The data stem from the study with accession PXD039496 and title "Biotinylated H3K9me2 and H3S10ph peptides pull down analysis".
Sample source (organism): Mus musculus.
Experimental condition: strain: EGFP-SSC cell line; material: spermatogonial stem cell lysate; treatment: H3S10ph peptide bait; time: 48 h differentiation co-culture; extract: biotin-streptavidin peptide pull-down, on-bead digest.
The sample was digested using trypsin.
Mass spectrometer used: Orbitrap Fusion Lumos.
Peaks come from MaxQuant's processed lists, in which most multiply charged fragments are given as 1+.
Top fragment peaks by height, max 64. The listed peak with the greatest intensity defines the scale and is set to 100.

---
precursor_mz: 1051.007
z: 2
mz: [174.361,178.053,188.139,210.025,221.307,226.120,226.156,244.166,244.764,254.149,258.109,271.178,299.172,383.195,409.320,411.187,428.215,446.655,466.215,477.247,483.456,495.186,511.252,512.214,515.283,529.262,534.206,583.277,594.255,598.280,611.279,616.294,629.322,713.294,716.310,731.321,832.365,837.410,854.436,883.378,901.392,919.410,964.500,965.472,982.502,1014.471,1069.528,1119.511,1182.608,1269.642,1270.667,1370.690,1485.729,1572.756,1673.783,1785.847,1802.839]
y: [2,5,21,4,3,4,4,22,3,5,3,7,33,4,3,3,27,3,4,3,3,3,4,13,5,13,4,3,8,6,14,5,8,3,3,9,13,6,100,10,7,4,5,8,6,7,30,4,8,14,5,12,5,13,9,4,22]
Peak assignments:
- 244.17: y2
- 515.28: y5
- 629.32: y6
- 854.44: y8
- 982.50: y9
- 1069.53: y10
- 1182.61: y11
- 1269.64: y12
- 1370.69: y13
- 1485.73: y14
- 1572.76: y15
- 1673.78: y16
- 837.41: y16++
- 1802.84: y17
- 299.17: b2
- 428.22: b3
- 529.26: b4
- 616.29: b5
- 731.32: b6
- 832.37: b7
- 919.41: b8
- 1119.51: b10
- 226.16: y2-H2O
- 965.47: y9-NH3
- 411.19: b3-NH3
- 511.25: b4-H2O
- 598.28: b5-H2O
- 901.39: b8-H2O
- 1014.47: b9-H2O
- 271.18: a2
- 226.12: int. QP
- 258.11: int. QE
- 512.21: int. PQNGD
- 611.28: int. PQNGDV
Hits: {"(+57.02)-LQETSDTSLSQPQNGDVPK": 0.65}